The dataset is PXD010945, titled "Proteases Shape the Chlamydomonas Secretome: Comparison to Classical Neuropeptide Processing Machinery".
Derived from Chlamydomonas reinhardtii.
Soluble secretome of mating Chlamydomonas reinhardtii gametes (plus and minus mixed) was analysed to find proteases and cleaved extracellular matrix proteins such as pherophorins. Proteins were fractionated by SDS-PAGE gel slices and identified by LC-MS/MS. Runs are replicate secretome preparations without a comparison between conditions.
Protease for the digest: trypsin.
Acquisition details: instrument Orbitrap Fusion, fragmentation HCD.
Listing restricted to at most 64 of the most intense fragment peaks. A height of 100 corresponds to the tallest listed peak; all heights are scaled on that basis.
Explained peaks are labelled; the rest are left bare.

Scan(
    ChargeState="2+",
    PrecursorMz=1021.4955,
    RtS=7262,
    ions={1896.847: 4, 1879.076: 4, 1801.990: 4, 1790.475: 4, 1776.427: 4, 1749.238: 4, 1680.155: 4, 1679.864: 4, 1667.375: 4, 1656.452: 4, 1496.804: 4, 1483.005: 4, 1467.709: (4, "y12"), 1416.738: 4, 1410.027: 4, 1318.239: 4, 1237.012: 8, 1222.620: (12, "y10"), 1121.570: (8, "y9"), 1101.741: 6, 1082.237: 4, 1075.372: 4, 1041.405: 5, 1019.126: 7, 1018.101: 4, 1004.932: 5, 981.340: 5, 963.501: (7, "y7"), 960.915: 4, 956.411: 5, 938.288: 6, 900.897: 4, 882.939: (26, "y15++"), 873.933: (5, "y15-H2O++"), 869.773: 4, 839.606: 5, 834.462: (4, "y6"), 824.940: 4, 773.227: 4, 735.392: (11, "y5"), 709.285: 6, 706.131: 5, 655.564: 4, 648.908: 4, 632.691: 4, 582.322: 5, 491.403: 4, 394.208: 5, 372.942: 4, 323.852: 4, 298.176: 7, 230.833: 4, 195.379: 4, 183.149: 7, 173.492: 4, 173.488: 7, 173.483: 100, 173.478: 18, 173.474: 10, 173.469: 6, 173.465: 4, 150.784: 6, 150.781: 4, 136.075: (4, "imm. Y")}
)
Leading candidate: YNPLSNMTSAEVWNFLR - 0.90
Chemical formula: C92H136N24O27S
Mass error: +1.8 ppm
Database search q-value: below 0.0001
Neutral mass: 2040.976 Da
Order not shown by the fragments: Y1-N2, P3-S5, N6-M7, S9-A10, W13-R17